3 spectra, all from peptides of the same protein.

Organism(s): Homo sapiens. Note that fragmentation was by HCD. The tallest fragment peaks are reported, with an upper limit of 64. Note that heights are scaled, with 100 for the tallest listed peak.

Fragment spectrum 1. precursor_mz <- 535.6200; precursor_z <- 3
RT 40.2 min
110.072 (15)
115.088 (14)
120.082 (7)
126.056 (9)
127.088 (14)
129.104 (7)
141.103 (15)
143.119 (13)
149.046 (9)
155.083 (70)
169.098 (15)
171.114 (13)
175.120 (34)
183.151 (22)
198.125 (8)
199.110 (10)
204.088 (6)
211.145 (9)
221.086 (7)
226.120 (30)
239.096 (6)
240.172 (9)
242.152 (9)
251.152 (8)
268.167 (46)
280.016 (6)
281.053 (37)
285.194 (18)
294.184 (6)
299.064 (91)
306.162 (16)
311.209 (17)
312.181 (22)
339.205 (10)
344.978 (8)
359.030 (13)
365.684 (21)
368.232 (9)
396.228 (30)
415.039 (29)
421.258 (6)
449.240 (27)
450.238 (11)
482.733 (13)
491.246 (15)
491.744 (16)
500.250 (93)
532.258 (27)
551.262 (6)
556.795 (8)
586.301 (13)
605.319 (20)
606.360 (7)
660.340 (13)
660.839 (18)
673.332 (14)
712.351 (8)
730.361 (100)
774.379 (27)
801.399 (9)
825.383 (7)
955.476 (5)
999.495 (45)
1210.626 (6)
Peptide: PGLQPLPQTSHHHR
How sure: 0.99
Fragment matches: y8++ 500.250, b2 155.083, b3 268.167, y8 999.495, y1 175.120, QP internal 226.120, b4 396.228, y6 774.379, y3 449.240, PL-CO internal 183.151, y2 312.181, y10++ 605.319, y11-NH3++ 660.839, y8-H2O++ iso1 491.744, y8-H2O++ 491.246, imm(H) 110.072, y5 673.332, a2 127.088, GL internal 171.114, y4 586.301, GL-CO internal 143.119, y11-H2O++ 660.340, LQP internal 339.205, a3 240.172, LQ internal 242.152, a4 368.232, PL internal 211.145, y9++ 556.795, QP-CO internal 198.125, b6 606.360, PQTSH internal 551.262

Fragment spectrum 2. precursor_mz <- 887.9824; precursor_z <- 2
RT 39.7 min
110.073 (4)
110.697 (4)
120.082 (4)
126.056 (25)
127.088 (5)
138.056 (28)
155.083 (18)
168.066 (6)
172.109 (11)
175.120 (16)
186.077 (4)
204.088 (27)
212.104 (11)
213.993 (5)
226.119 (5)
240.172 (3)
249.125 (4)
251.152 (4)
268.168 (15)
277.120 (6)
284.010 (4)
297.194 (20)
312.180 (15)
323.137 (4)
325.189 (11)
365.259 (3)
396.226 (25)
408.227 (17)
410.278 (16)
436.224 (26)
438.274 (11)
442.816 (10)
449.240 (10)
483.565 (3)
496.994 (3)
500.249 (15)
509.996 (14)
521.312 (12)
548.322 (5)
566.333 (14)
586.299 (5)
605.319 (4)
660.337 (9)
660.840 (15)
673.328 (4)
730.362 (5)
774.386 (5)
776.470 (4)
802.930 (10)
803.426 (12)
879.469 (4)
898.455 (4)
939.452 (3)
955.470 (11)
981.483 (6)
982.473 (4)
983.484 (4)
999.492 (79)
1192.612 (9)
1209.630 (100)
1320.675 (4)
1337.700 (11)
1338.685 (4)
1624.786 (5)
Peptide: LGPGLQPLPQTSHHHR
How sure: 0.99
Fragment matches: y10 1209.630, y8 999.492, PGLQ internal 396.226, a4 297.194, GP internal 155.083, a5 410.278, y1 175.120, y2 312.180, b3 268.168, y8++ 500.249, y11-NH3++ 660.840, b6 566.333, y14++ iso1 803.426, b5 438.274, y11 1337.700, b4 325.189, GPG internal 212.104, y14++ 802.930, y3 449.240, y11-H2O++ 660.337, y10-NH3 1192.612, y8-H2O 981.483, y4 586.299, GP-CO internal 127.088, y6 774.386, QP internal 226.119, b6-H2O 548.322, y11-NH3 1320.675, imm(H) 110.073, p-NH3++ 879.469, b8 776.470, y8-NH3 iso1 983.484, y8-NH3 982.473, y5 673.328, y10++ 605.319, a3 240.172

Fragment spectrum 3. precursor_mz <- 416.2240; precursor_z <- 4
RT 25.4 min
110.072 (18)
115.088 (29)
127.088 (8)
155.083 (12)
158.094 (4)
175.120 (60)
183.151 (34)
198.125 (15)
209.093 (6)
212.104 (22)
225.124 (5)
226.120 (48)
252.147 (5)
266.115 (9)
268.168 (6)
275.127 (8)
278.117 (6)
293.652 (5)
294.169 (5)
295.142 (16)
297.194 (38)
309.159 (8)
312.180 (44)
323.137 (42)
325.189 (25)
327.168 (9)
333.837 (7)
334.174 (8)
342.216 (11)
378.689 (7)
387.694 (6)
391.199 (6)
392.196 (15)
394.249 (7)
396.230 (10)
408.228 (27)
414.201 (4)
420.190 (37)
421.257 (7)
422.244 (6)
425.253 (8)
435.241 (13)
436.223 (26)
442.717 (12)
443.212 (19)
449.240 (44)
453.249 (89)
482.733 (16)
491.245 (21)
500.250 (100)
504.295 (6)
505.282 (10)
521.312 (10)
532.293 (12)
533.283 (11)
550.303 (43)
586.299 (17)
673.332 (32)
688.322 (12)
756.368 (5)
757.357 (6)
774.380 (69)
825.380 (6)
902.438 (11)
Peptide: GPGLQPLPQTSHHHR
How sure: 0.99
Fragment matches: y8++ 500.250, b5 453.249, y6 774.380, y1 175.120, QP internal 226.120, y2 312.180, y3 449.240, b6 550.303, a4 297.194, y5 673.332, b5-NH3 436.223, b4 325.189, b3 212.104, y8-H2O++ 491.245, y7-NH3++ 443.212, imm(H) 110.072, y4 586.299, QP-CO internal 198.125, b5-H2O 435.241, y7-H2O++ 442.717, b2 155.083, PQTSHH internal 688.322, b6-H2O 532.293, y7 902.438, PQT internal 327.168, PQT-H2O internal 309.159, a2 127.088, a5 425.253, HH internal 275.127, y8+++ iso1 334.174, y8+++ 333.837, y6-H2O++ 378.689, PGL internal 268.168, y6-NH3 757.357, y6++ 387.694, y4++ 293.652, y2-H2O 294.169, y3++ 225.124, y6-H2O 756.368, y1-NH3 158.094, PQTS internal 414.201

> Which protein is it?
Insulin-like 3 (INSL3, P51460).

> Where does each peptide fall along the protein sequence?
LGPGLQPLPQTSHHHR (87-102), GPGLQPLPQTSHHHR (88-102), PGLQPLPQTSHHHR (89-102).

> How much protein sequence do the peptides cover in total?
They cover 12% of the protein, 16 of its 131 residues.